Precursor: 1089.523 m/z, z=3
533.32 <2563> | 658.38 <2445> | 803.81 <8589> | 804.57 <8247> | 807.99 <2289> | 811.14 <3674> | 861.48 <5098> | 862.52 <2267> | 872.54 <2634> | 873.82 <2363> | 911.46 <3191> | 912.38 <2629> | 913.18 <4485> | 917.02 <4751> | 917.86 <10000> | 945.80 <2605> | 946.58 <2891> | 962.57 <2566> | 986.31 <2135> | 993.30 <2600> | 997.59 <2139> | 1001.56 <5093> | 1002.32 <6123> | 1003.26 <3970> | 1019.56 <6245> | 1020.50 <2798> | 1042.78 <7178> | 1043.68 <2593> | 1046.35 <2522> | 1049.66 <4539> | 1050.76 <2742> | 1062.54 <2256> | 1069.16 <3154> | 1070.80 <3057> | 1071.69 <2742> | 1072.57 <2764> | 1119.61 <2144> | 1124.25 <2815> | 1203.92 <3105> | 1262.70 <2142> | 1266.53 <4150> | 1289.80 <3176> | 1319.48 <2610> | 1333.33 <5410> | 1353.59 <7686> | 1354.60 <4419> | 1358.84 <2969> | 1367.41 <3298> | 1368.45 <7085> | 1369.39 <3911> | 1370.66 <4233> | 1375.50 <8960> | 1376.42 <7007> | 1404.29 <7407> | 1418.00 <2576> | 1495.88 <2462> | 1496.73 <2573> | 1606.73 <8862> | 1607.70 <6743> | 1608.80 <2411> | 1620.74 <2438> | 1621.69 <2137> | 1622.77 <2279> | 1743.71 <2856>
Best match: TTGPEIWEDTDGQ[Deamidated]VDVFISGVGTGGTLTGVTR, 50% / TTGPEIWEDTDGQVDVFISGVGTGGTLTGVTR via the M+1 peak, 20%
A deamidated peptide is hard to tell from a heavier isotope of the unmodified one.
Neutral mass: 3265.547 Da
Marked peaks (top candidate): 1375.50 y15, 1376.42 y15+i, 1019.56 y11, 861.48 y9, 1367.41 b27(2+), 1069.16 y22(2+), 1203.92 b23(2+), 1358.84 b27-H2O(2+) or y15-NH3, 946.58 b17(2+), 1020.50 y11+i, 1418.00 b28(2+), 962.57 y10, 533.32 y5, 1046.35 b19(2+), 862.52 y9+i, 1119.61 y23(2+), 1262.70 y14

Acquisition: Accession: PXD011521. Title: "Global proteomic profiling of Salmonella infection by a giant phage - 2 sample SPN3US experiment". The protein sample was treated with trypsin for digestion. Instrument = LTQ Orbitrap Velos. The fragment scans are low resolution (about ±0.5 m/z).